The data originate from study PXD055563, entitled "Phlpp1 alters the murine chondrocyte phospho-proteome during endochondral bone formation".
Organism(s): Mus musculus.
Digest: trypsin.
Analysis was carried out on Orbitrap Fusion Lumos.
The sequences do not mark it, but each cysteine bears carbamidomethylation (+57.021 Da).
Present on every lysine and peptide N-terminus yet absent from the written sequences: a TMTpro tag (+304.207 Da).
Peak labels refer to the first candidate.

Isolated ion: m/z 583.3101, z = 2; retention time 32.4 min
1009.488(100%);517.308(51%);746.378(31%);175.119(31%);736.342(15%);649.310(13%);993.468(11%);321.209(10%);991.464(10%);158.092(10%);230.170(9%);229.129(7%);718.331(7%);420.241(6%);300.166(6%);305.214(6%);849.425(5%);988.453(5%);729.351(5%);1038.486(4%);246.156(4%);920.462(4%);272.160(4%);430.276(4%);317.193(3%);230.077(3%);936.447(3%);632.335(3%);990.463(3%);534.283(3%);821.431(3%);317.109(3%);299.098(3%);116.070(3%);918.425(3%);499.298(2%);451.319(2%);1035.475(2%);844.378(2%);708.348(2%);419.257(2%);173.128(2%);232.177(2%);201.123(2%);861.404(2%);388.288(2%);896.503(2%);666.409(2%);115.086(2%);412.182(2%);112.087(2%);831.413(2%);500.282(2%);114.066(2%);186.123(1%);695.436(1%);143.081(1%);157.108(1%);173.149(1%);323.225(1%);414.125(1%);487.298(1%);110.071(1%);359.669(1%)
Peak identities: y1+ +R at 175.12; y2+ +A at 246.16; y3+ +A at 317.19; y4+ +L at 430.28; y5+ +S at 517.31; y6+ +D at 632.34; y7+ +N at 746.38; b1+ +D at 420.24; b2+ +N at 534.28; b3+ +D at 649.31; b4+ +S at 736.34; b5+ +L at 849.43; b6+ +A at 920.46; y1-H2O+ at 157.11; y1-NH3+ at 158.09; y2-NH3+ at 229.13; y3-NH3+ at 300.17; y5-H2O+ at 499.30; y5-NH3+ at 500.28; y7-NH3+ at 729.35; b4-H2O+ at 718.33; b5-H2O+ at 831.41; a4+ at 708.35; a5+ at 821.43; int(AA-CO) at 115.09; int(AA) at 143.08; int(SL-CO) at 173.13; int(SL) at 201.12; int(ND) at 230.08; int(SLA) at 272.16; int(NDS-H2O) at 299.10; int(NDS) at 317.11; imm(R-NH3) at 112.09; intact tag at 305.21
Sequence: DNDSLAAR
Confidence in the match: 99%
Mods: only the fixed ones
Elemental formula: C41[13C]7H81N13[15N]2O18
Organism: Mus musculus
Precursor neutral mass: 1164.606 Da